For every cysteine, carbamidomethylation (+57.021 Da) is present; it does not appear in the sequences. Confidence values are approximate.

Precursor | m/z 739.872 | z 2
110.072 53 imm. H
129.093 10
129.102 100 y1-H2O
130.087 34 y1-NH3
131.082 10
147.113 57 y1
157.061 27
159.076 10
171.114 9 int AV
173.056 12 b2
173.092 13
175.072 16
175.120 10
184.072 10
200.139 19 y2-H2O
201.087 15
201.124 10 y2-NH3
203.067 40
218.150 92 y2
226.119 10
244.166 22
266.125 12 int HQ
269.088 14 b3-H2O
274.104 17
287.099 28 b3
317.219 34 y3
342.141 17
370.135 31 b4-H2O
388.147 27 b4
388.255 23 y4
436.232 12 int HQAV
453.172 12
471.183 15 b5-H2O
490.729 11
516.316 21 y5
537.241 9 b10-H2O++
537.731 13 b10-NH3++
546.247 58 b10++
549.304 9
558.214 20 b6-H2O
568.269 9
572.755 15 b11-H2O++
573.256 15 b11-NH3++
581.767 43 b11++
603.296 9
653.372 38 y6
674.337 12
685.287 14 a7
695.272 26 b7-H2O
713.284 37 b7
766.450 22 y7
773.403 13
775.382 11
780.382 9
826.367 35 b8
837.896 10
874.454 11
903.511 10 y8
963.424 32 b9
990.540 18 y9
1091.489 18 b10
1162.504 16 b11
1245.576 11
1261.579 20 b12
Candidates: {"(fo)-GSNTTSHLHQAVAK": 0.90}
Modified residues: formylation on the N-terminus
Chemical formula: C61H99N21O22
Calculated monoisotopic mass: 1477.7274 Da
Intensity explained: 75%
Cleavages seen: 12 of 13
Residues whose order the peaks leave open: G1-S2

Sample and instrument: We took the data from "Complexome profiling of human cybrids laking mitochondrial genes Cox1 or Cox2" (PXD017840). Material from Homo sapiens was analysed. Sample conditions: run type: fraction series; strain: 143B osteosarcoma-derived cybrid; genotype: lacking mitochondrial MT-CO1 (Cox1); extract: blue-native gel slice, in-gel tryptic digest; fraction: 31. The digesting enzyme was trypsin. Instrument = Q Exactive; fragmentation = HCD.